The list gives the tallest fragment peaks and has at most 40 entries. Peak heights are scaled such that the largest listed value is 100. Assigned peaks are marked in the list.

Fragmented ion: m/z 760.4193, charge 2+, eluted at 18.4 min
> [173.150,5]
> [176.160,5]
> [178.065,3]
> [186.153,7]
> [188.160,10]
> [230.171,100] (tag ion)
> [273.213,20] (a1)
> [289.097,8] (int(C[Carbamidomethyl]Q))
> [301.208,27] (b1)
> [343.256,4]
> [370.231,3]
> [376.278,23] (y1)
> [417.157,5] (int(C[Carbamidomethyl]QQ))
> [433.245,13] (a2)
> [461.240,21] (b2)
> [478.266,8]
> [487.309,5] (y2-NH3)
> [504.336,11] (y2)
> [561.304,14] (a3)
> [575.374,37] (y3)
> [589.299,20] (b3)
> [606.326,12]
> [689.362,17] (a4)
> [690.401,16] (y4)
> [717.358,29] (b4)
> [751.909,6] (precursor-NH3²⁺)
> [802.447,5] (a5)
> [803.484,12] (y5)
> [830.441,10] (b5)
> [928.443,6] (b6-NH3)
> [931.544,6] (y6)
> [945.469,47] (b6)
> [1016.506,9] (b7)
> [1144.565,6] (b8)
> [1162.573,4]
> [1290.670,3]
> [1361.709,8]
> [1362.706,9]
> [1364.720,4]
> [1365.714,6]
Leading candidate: [TMT6plex]-AC[Carbamidomethyl]QQLDAQK[TMT6plex]
Certainty: high
Could also be: nothing close
Theoretical neutral mass: 1518.8230 Da
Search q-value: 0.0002
Organism: Rattus norvegicus
Precursor neutral mass: 1518.824 Da
Residues whose order the peaks leave open: none

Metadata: Source species: Rattus norvegicus. Sample details: material: whole brain. Proteins were proteolysed with trypsin. Recorded with HCD fragmentation (instrument: Orbitrap Fusion).